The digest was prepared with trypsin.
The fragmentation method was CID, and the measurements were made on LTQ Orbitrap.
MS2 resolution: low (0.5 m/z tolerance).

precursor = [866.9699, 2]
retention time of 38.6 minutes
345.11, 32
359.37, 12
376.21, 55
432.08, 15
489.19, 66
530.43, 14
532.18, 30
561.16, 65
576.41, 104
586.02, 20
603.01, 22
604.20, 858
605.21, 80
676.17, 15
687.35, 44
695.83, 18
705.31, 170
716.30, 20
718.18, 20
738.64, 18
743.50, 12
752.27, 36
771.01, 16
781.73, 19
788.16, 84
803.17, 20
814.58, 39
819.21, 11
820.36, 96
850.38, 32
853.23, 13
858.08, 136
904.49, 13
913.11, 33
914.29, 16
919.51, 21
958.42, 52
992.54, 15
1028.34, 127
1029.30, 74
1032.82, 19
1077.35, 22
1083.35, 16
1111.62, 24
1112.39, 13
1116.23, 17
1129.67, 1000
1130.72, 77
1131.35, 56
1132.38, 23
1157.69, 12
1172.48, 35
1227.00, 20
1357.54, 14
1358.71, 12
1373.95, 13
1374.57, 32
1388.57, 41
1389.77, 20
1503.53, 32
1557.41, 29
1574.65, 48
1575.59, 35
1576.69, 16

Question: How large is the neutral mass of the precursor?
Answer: 1731.925 Da, obtained as 2 × (m/z − 1.00728).

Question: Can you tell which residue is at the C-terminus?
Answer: Lysine, symbol K.

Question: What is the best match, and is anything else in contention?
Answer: [+229.1629]-DSGDPLVDESLK[+229.1629]
Estimated confidence: 99%
Other contenders: none

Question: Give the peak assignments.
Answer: 345.11 [b1]; 376.21 [y1]; 576.41 [y3]; 586.02 [b4-H2O]; 604.20 [b4]; 605.21 [b4+i]; 687.35 [y4-H2O]; 705.31 [y4]; 820.36 [y5]; 858.08 [precursor-H2O²⁺]; 919.51 [y6]; 1028.34 [b8]; 1029.30 [b8+i]; 1111.62 [y8-H2O]; 1129.67 [y8]; 1130.72 [y8+i]; 1388.57 [y11]

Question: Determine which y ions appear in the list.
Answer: y1, y3, y4, y5, y6, y8 and y11.

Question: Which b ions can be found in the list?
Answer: b1, b4 and b8.